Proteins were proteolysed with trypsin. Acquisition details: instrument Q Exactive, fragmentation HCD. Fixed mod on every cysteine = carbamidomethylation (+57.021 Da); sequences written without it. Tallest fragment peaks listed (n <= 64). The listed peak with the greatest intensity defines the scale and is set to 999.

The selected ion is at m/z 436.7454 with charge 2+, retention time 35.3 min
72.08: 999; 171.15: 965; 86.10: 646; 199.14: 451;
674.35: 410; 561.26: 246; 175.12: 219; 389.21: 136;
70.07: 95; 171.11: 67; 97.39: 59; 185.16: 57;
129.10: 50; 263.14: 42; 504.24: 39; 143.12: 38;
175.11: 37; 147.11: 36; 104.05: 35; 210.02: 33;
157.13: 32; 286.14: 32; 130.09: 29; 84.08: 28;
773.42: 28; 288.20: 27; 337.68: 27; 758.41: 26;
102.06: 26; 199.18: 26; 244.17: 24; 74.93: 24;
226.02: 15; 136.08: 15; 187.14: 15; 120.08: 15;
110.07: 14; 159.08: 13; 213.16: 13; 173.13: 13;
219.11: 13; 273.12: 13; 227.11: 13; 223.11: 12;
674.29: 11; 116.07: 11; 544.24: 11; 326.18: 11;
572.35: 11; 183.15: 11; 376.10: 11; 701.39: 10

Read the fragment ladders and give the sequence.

The precursor ion (m/z 436.7454, charge 2+) has a neutral mass of 871.476 Da.

From the C-terminus, the y series, with water plus one proton (19.018) as its origin:
y1 175.12: +156.10 = R
y3 389.21: +214.09 = a gap that may be D + V (this step gives no order)
y4 504.24: +115.03 = D
y5 561.26: +57.02 = G
y6 674.35: +113.09 = L/I
y7 773.42: +99.07 = V
MH+ - last y ion: 99.06 = V

So far the sequence reads VVLGD[gap 214.09]R, with masses in place of the unread parts. Each L may be isoleucine.

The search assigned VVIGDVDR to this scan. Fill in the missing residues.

214.09 Da is VD, whose residues add up to 214.095.
Total: 871.476 Da calculated, 871.476 Da from the precursor.

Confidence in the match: confident
Peak annotations:
Imm-V	72.08
Imm-L/I	86.10
int(IG-CO)	143.12
int(IG)	171.11
a2	171.15
y1	175.12
int(VI-CO)	185.16
b2	199.14
int(VI)	213.16
y2-NH3	273.12
int(IGD)	286.14
y6(2+)	337.68
y3	389.21
y4	504.24
y5-NH3	544.24
y5	561.26
y6	674.35
y7	773.42